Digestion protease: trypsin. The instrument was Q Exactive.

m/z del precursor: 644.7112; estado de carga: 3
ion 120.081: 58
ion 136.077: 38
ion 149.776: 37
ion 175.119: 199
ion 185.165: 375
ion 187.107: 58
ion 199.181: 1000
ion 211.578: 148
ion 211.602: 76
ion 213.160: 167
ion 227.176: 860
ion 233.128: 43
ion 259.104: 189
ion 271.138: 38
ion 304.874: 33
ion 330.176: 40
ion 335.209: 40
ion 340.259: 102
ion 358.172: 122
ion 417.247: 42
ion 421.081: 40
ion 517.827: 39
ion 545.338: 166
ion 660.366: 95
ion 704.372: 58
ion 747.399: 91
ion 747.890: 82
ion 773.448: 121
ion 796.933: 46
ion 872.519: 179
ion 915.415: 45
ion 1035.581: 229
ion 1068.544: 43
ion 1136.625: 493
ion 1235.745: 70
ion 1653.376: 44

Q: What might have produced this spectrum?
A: LLLVSGNVTYVIDKLER
Estimated confidence: 99%

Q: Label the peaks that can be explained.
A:
m/z 136.077: imm(Y)
m/z 175.119: y1+
m/z 185.165: internal-LV-CO
m/z 187.107: internal-VS
m/z 199.181: a2+
m/z 213.160: internal-LV
m/z 227.176: b2+
m/z 259.104: internal-SGN
m/z 271.138: internal-GNV
m/z 340.259: b3+
m/z 358.172: internal-VSGN
m/z 417.247: y3+
m/z 545.338: y4+
m/z 660.366: y5+
m/z 747.399: y13++
m/z 773.448: y6+
m/z 796.933: y14++
m/z 872.519: y7+
m/z 1035.581: y8+
m/z 1136.625: y9+

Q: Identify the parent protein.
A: Uncharacterized HTH-type transcriptional regulator YkoM (ykoM, O34949), residues 67 to 83.